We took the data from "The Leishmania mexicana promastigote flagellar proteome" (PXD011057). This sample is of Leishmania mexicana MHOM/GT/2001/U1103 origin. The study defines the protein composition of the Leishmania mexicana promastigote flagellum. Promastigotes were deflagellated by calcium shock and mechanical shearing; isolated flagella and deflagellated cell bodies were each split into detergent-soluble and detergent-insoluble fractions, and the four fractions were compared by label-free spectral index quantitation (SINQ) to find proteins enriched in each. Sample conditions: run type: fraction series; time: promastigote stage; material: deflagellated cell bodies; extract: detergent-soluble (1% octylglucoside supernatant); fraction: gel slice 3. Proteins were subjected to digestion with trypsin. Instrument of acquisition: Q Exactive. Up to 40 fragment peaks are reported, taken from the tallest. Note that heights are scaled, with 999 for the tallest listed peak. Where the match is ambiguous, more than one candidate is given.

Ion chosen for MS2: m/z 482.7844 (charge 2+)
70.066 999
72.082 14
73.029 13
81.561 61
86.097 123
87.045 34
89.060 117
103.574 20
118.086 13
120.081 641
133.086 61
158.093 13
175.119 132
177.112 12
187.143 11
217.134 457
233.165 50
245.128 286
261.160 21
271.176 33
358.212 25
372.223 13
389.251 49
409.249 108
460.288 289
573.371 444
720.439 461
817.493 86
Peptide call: FPFLATLR (0.99)
Molecular formula: C48H73N11O10
Calculated mass: 963.5542 Da
Share of listed intensity explained: 92%
Backbone bonds with an ion: 6 of 7
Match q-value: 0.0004
Marked peaks:
70.066: P immonium
120.081: F immonium
720.439: y(6)
217.134: a(2)
573.371: y(5)
460.288: y(4)
245.128: b(2)
175.119: y(1)
86.097: L/I immonium
409.249: y(7)^2
817.493: y(7)
233.165: internal-FL-CO
389.251: y(3)
271.176: y(2)-NH3
358.212: internal-PFL
261.160: internal-FL
158.093: y(1)-NH3
372.223: y(3)-NH3